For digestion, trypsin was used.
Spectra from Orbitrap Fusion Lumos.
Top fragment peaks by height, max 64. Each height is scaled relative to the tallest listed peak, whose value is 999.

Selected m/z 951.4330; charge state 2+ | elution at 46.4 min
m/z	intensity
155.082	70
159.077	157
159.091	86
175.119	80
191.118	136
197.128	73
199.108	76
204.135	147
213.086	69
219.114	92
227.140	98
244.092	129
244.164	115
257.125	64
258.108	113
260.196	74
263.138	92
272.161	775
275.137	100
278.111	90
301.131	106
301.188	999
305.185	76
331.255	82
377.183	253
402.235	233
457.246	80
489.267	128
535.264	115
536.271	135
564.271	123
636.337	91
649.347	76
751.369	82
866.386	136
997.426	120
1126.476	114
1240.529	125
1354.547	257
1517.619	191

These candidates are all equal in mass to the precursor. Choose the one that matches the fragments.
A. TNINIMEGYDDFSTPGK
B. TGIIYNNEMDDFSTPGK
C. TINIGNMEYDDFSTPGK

Best fit: B

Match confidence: 99%
Assignments: [(301.188, "y3"), (272.161, "b3"), (1354.547, "y12"), (402.235, "y4"), (1517.619, "y13"), (159.077, "b2"), (204.135, "y2"), (866.386, "y8"), (244.092, "internal NE"), (489.267, "y5"), (1240.529, "y11"), (997.426, "y9"), (244.164, "a3"), (1126.476, "y10"), (636.337, "y6"), (751.369, "y7"), (199.108, "internal TP"), (155.082, "internal PG")]